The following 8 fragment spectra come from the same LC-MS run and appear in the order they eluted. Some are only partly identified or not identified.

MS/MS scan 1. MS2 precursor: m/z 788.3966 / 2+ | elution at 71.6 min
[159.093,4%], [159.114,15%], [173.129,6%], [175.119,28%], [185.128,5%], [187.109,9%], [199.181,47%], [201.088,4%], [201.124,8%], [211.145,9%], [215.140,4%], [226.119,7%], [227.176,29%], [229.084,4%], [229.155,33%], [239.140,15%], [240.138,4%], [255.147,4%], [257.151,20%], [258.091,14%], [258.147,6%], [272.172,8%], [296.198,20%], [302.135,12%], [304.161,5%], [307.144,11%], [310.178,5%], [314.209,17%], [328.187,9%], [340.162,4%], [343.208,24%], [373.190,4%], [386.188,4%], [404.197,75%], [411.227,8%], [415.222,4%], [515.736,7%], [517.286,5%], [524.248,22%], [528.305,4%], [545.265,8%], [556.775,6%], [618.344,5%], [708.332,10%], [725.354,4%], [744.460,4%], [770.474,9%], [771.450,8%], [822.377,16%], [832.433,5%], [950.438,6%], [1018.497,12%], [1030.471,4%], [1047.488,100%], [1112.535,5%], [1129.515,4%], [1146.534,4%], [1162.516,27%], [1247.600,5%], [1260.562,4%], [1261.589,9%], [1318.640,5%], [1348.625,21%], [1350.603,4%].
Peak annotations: y(1)+ = 175.12 | y(2)+ = 272.17 | y(3)+ = 343.21 | y(5)+ = 545.27 | y(6)+ = 708.33 | y(7)+ = 822.38 | y(8)+ = 950.44 | y(9)+ = 1047.49 | y(9)++ = 524.25 | y(10)+ = 1162.52 | y(11)+ = 1261.59 | y(12)+ = 1348.63 | b(2)+ = 227.18 | b(3)+ = 314.21 | b(5)+ = 528.31 | y(2)-NH3+ = 255.15 | y(9)-NH3+ = 1030.47 | y(9)-NH3++ = 515.74 | b(3)-H2O+ = 296.20 | a(2)+ = 199.18 | int. SV-CO = 159.11 | int. LS-CO = 173.13 | int. SV = 187.11 | int. LS = 201.12 | int. PQ = 226.12 | int. SVD = 302.14 | int. PQN = 340.16 | int. LSVD = 415.22
Suggested sequence: LLSVDPQNYSDAPR isolated at M+1 [99%]
Elemental formula: C68H107N19O24 | Calculated mass: 1573.7736 Da | Bonds covered: 11 of 13 | From protein: 5-oxoprolinase (A0A8R2GCF5) | Residues: 32-45 | Protein's organism: Bombyx mori | Residues whose order the peaks leave open: S10-D11

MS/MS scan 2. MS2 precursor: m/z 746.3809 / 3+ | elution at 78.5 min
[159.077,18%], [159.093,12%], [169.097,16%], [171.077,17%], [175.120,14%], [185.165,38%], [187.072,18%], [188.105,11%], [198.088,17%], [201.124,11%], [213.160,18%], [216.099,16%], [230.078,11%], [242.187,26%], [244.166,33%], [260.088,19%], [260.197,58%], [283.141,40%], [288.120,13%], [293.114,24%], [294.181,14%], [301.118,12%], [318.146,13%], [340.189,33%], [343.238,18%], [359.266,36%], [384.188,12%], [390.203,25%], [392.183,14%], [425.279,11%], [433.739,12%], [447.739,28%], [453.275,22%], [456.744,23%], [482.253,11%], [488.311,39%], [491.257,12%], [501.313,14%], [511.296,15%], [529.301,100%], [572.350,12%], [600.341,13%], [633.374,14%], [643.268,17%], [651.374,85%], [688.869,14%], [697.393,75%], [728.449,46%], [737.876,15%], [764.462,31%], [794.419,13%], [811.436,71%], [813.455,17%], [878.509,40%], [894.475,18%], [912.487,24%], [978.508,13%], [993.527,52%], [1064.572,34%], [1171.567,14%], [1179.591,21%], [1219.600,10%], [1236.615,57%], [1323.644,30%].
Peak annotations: y(2)+ = 260.20 | y(3)+ = 359.27 | y(4)+ = 488.31 | y(5)+ = 651.37 | y(6)+ = 764.46 | y(7)+ = 878.51 | y(8)+ = 993.53 | y(9)+ = 1064.57 | y(10)+ = 1179.59 | y(11)+ = 1236.62 | y(12)+ = 1323.64 | b(2)+ = 242.19 | b(3)+ = 343.24 | b(5)+ = 529.30 | b(7)+ = 697.39 | b(8)+ = 811.44 | b(9)+ = 912.49 | b(9)++ = 456.74 | b(12)+ = 1171.57 | y(5)-H2O+ = 633.37 | y(11)-NH3+ = 1219.60 | b(5)-H2O+ = 511.30 | b(7)-H2O++ = 340.19 | b(8)-NH3+ = 794.42 | b(9)-H2O+ = 894.48 | b(9)-H2O++ = 447.74 | b(10)-H2O++ = 491.26 | int. TG = 159.08 | int. PA = 169.10 | int. VL-CO = 185.17 | int. GE = 187.07 | int. NT-CO = 188.11 | int. NT-H2O = 198.09 | int. VL = 213.16 | int. NT = 216.10 | int. DN = 230.08 | int. SGD = 260.09 | int. PAN = 283.14 | int. TGE = 288.12 | int. YE = 293.11 | int. ADN = 301.12 | int. PANT = 384.19 | int. YEV = 392.18
Suggested sequence: KLTGEPANTSGDADNLYEVLK isolated at M+2 [99%]
Elemental formula: C96H155N25O36 | Calculated mass: 2234.1067 Da | Bonds covered: 16 of 20 | From protein: Calponin-homology (CH) domain-containing protein (101735683, A0A8R2AJV9) | Residues: 37-57 | Protein's organism: Bombyx mori | Residues whose order the peaks leave open: K1-L2, G4-E5, P6-A7, L20-K21

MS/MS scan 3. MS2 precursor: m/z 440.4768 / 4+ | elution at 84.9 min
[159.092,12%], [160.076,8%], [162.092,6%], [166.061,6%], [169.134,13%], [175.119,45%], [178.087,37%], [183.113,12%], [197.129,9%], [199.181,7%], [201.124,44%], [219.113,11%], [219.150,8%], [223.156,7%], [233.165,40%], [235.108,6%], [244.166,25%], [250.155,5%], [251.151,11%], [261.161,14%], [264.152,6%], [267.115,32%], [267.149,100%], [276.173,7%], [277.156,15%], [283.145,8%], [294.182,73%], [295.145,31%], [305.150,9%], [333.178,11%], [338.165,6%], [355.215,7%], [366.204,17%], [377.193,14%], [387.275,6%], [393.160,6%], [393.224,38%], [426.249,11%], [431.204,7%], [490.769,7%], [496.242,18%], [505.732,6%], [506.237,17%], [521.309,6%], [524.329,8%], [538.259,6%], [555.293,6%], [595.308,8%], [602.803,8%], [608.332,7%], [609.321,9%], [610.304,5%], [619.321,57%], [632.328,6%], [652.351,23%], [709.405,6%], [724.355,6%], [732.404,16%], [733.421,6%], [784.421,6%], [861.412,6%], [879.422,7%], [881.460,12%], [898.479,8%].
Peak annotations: y(3)+ = 333.18 | y(4)+ = 496.24 | y(5)+ = 595.31 | y(6)+ = 724.36 | y(7)+ = 861.41 | y(7)++ = 431.20 | y(10)++ = 602.80 | b(2)+ = 305.15 | b(4)+ = 555.29 | b(5)+ = 652.35 | b(7)+ = 898.48 | b(10)++ = 632.33 | b(13)+++ = 538.26 | a(1)+ = 178.09 | a(2)+ = 277.16
Suggested sequence: [Acetyl]-YVLHPVFHEVYGEK [65%]

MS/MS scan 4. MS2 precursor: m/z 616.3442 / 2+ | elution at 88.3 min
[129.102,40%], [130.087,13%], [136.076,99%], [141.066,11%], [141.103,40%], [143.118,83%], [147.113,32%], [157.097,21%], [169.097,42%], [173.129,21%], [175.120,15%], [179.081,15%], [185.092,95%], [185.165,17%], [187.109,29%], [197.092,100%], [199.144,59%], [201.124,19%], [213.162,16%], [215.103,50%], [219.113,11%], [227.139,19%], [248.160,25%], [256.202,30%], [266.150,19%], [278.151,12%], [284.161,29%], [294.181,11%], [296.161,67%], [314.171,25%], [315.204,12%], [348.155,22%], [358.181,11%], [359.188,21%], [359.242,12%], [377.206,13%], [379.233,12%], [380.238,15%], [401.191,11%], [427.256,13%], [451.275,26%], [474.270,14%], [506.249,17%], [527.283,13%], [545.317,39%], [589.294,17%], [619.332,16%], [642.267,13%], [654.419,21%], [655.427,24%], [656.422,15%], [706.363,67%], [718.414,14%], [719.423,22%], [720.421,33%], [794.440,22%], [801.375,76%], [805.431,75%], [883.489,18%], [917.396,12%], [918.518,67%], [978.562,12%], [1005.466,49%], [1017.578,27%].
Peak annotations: y(1)+ = 147.11 | y(2)+ = 248.16 | y(3)+ = 377.21 | y(4)+ = 506.25 | y(5)+ = 619.33 | y(6)+ = 706.36 | y(7)+ = 805.43 | y(8)+ = 918.52 | y(9)+ = 1017.58 | b(2)+ = 215.10 | b(3)+ = 314.17 | b(4)+ = 427.26 | y(1)-H2O+ = 129.10 | y(1)-NH3+ = 130.09 | b(2)-H2O+ = 197.09 | b(3)-H2O+ = 296.16 | a(2)+ = 187.11
Suggested sequence: [Acetyl]-ATVLVSLEETK [85%]
Elemental formula: C54H94N12O20 | Calculated mass: 1230.6707 Da | Bonds covered: 9 of 10 | From protein: CREG-like beta-barrel domain-containing protein (A0A8R2AJU3) | Residues: 123-133 | Protein's organism: Bombyx mori | Residues whose order the peaks leave open: A1-T2

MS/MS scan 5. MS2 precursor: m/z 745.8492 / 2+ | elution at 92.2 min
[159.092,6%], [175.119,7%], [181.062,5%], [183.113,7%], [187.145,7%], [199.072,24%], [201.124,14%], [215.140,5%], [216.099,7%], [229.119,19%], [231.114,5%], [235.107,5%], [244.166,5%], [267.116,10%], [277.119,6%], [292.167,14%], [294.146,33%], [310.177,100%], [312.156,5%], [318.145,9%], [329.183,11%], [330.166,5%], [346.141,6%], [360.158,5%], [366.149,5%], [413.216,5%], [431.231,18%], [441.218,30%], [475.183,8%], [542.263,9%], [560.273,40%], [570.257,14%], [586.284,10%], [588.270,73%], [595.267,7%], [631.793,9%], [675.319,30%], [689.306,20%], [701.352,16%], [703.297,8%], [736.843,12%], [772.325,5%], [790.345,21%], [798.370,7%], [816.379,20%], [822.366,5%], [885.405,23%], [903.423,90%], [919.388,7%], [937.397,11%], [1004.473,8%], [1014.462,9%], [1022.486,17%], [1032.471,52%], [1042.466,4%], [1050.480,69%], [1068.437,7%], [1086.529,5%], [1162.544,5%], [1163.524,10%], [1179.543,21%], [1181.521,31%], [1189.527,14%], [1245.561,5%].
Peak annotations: y(2)+ = 310.18 | y(3)+ = 441.22 | y(5)+ = 675.32 | y(6)+ = 790.35 | y(8)+ = 1032.47 | y(10)++ = 631.79 | y(11)++ = 689.31 | b(2)+ = 229.12 | b(3)+ = 360.16 | b(5)+ = 588.27 | b(6)+ = 701.35 | b(7)+ = 816.38 | b(8)+ = 903.42 | b(9)+ = 1050.48 | b(10)+ = 1181.52 | y(2)-H2O+ = 292.17 | y(6)-H2O+ = 772.33 | y(8)-H2O+ = 1014.46 | y(10)-NH3+ = 1245.56 | b(5)-H2O+ = 570.26 | b(7)-H2O+ = 798.37 | b(8)-H2O+ = 885.41 | b(10)-H2O+ = 1163.52 | a(2)+ = 201.12 | a(5)+ = 560.27 | a(9)+ = 1022.49 | p-H2O++ = 736.84 | int. MV = 231.11 | int. SF = 235.11 | int. DMV = 346.14 | int. SFM = 366.15 | int. DMVE = 475.18
Suggested sequence: LDMVELDSFMYK [75%]

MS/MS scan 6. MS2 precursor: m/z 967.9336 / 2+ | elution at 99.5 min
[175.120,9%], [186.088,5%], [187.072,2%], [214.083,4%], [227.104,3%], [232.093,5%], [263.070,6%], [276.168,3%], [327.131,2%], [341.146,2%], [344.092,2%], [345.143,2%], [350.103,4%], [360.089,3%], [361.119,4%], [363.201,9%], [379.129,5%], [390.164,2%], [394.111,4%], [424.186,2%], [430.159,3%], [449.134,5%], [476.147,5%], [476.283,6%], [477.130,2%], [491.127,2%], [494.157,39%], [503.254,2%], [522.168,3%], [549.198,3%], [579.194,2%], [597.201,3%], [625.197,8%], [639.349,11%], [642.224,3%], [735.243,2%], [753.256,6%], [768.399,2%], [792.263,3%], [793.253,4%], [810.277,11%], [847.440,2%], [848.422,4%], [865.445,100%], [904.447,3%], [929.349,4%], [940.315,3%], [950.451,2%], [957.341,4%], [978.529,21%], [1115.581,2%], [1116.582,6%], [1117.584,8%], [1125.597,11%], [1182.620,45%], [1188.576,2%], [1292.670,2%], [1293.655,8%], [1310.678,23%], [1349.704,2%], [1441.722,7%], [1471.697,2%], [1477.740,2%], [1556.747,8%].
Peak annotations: y(1)+ = 175.12 | y(2)+ = 276.17 | y(3)+ = 363.20 | y(4)+ = 476.28 | y(5)+ = 639.35 | y(7)+ = 865.45 | y(8)+ = 978.53 | y(9)+ = 1125.60 | y(10)+ = 1182.62 | y(11)+ = 1310.68 | y(12)+ = 1441.72 | y(13)+ = 1556.75 | b(2)+ = 232.09 | b(3)+ = 379.13 | b(4)+ = 494.16 | b(5)+ = 625.20 | b(6)+ = 753.26 | b(7)+ = 810.28 | b(8)+ = 957.34 | y(7)-H2O+ = 847.44 | y(7)-NH3+ = 848.42 | y(11)-H2O+ = 1292.67 | y(11)-NH3+ = 1293.66 | b(2)-H2O+ = 214.08 | b(3)-H2O+ = 361.12 | b(4)-CH4SO+ = 430.16 | b(4)-H2O+ = 476.15 | b(6)-H2O+ = 735.24 | b(7)-H2O+ = 792.26 | b(7)-NH3+ = 793.25 | b(8)-NH3+ = 940.32 | a(5)+ = 597.20 | a(8)+ = 929.35 | int. QG = 186.09 | int. PE = 227.10 | int. M[Oxidation]D = 263.07 | int. SM[Oxidation]D = 350.10 | int. PEY = 390.16 | int. M[Oxidation]DM = 394.11 | int. IPEY = 503.25 | int. M[Oxidation]DMQ = 522.17
Suggested sequence: [Carbamidomethyl]-SSM[Oxidation]DMQGFIPEYLSTR [65%]

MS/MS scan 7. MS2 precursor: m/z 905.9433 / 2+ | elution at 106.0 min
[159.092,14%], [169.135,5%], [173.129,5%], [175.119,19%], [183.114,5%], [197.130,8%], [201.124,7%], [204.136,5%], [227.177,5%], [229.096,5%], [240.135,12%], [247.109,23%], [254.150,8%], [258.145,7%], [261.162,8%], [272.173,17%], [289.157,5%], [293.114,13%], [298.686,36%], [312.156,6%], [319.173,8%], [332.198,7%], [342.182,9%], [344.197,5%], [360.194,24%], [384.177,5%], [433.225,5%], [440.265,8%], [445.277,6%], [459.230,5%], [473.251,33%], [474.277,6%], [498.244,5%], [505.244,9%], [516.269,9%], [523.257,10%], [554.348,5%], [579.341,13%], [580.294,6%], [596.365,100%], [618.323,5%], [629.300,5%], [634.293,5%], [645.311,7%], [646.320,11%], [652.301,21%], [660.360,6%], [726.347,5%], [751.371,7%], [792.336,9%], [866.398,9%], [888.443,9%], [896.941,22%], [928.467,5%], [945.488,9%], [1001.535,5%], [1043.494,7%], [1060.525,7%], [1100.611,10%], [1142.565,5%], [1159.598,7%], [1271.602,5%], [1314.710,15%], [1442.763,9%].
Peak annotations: y(1)+ = 175.12 | y(2)+ = 272.17 | y(5)+ = 596.37 | y(8)+ = 945.49 | y(8)++ = 473.25 | y(9)+ = 1060.53 | y(10)+ = 1159.60 | y(10)++ = 580.29 | y(12)++ = 726.35 | b(2)+ = 247.11 | b(3)+ = 360.19 | b(4)+ = 523.26 | b(5)+ = 652.30 | b(6)+ = 751.37 | b(7)+ = 866.40 | y(5)-NH3+ = 579.34 | y(8)-NH3+ = 928.47 | y(9)-NH3+ = 1043.49 | y(10)-NH3+ = 1142.57 | y(11)-NH3+ = 1271.60 | b(2)-H2O+ = 229.10 | b(3)-H2O+ = 342.18 | b(4)-H2O+ = 505.24 | b(5)-H2O+ = 634.29 | a(3)+ = 332.20 | p-H2O++ = 896.94 | int. YE = 293.11
Suggested sequence: [Acetyl]-FGLYEVDFSDPARPR [75%]

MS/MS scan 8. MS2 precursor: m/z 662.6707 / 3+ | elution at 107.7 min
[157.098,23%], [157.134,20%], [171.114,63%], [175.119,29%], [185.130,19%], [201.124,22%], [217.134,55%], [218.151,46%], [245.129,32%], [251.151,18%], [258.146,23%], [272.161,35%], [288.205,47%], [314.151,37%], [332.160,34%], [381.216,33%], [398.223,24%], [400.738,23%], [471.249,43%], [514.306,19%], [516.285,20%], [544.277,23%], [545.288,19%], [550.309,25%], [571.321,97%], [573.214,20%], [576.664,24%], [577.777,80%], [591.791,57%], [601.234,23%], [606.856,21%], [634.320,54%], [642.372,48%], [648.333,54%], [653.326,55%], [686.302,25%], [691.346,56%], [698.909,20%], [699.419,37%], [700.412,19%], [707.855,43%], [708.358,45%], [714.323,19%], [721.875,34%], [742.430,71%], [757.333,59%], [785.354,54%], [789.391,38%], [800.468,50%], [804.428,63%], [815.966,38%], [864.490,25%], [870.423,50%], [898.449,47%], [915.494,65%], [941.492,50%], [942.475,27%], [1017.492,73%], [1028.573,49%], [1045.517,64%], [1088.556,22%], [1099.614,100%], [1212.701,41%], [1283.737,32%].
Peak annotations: y(2)+ = 218.15 | y(3)+ = 381.22 | y(4)+ = 544.28 | y(5)+ = 691.35 | y(6)+ = 804.43 | y(7)+ = 941.49 | y(7)++ = 471.25 | y(8)+ = 1088.56 | b(5)+ = 601.23 | b(6)+ = 714.32 | b(7)+ = 785.35 | b(8)+ = 898.45 | b(9)+ = 1045.52 | b(10)++ = 591.79 | b(11)++ = 648.33 | b(12)++ = 721.88 | y(2)-NH3+ = 201.12 | int. FHLF = 545.29
Suggested sequence: M[Oxidation]RD[Dehydrated]EAIALFHLFYYAK [60%]; else M[Oxidation]RDE[Dehydrated]AIALFHLFYYAK [25%]
The fragments leave the site open.
From protein: Arylphorin (733005, Q1HPP4) | Residues: 104-119 | Protein's organism: Bombyx mori

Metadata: Organism: Bombyx mori. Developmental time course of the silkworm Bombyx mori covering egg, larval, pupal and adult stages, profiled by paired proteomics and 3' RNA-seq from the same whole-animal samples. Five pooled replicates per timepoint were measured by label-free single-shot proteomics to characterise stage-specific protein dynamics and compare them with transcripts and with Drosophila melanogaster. The sample: material: whole animal; time: pupa, day 3 post-pupation; stage: pupa. Proteolysis: trypsin. For these measurements the instrument was Orbitrap Exploris 480 and fragmentation was done by HCD.